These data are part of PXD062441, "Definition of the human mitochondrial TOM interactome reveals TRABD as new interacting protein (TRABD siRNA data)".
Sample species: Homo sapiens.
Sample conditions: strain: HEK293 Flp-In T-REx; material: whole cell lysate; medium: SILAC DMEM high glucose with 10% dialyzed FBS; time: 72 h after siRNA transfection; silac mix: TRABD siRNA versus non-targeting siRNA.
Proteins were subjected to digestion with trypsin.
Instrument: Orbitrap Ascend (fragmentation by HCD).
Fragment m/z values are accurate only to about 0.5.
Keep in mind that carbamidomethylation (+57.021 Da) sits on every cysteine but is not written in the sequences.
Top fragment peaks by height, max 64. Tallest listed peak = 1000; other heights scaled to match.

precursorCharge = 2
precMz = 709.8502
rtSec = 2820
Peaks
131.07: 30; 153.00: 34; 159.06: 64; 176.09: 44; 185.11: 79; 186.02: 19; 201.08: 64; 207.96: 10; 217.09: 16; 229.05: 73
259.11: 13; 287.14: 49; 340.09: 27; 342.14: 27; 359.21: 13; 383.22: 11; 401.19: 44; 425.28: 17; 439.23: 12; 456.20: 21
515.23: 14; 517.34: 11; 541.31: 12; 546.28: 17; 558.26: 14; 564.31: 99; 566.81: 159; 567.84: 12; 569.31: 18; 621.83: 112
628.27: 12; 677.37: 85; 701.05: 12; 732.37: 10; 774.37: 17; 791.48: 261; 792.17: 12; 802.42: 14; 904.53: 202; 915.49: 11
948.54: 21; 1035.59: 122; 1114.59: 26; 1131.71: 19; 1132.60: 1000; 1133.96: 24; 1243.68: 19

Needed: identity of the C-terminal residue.
Residue: arginine (R).

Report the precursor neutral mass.
1417.686 Da, from (m/z − 1.00728) × 2.

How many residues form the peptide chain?
It has 12 residues.

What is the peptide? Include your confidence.
1) TGQPMINLYTDR[Label:13C(6)15N(4)]	0.99

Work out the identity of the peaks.
131.07 [a2], 159.06 [b2], 185.11 [y1], 287.14 [b3], 401.19 [y3], 564.31 [y4], 566.81 [y9(2+)], 621.83 [y10-H2O(2+)], 677.37 [y5], 791.48 [y6], 904.53 [y7], 1035.59 [y8], 1114.59 [y9-H2O], 1132.60 [y9]

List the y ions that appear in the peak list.
y1, y3, y4, y5, y6, y7, y8 and y9.

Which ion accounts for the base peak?
The peak at m/z 1132.60 comes from y9, that is, the last 9 residues (PMINLYTDR), charge 1+.